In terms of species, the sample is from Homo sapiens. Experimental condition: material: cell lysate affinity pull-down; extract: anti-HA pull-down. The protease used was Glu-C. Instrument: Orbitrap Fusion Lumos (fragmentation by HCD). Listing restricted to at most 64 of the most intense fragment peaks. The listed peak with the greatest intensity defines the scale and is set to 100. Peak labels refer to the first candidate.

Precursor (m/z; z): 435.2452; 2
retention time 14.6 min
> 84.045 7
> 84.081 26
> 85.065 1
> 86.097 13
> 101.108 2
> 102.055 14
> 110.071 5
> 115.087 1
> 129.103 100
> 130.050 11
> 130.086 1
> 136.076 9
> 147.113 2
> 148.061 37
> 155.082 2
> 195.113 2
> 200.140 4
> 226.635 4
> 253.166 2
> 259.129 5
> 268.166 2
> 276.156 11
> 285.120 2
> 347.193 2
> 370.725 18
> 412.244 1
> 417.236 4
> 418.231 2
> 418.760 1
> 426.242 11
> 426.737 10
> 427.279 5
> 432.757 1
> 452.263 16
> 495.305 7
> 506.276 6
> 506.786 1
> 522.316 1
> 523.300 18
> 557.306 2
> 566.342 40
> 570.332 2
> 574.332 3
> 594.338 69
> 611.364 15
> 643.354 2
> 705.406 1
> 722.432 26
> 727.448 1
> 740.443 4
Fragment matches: 84.045 = a(1); 84.081 = immonium K-NH3; 86.097 = immonium L/I; 101.108 = immonium K; 102.055 = immonium E; 130.050 = y(1)-H2O; 148.061 = y(1); 155.082 = a(2); 200.140 = AK internal; 226.635 = b(4)^2+; 259.129 = y(2)-NH3; 268.166 = a(3); 276.156 = y(2); 347.193 = y(3); 370.725 = y(7)-H2O^2+; 418.231 = y(4); 426.242 = p-H2O^2+; 426.737 = p-NH3^2+; 427.279 = RAAK internal; 452.263 = b(4); 495.305 = a(5); 506.276 = b(5)-NH3; 523.300 = b(5); 557.306 = y(5)-NH3; 566.342 = a(6); 574.332 = y(5); 594.338 = b(6); 705.406 = b(7)-NH3; 722.432 = b(7); 740.443 = y(7)-H2O
Peptide: (pyro)-QAIRAAKE [99%]
Formula: C37H64N12O12; Explained intensity: 71%; Cleavages seen: 5 of 7; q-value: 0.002; From protein: Large ribosomal subunit protein eL24 (RPL24, P83731); Organism: Homo sapiens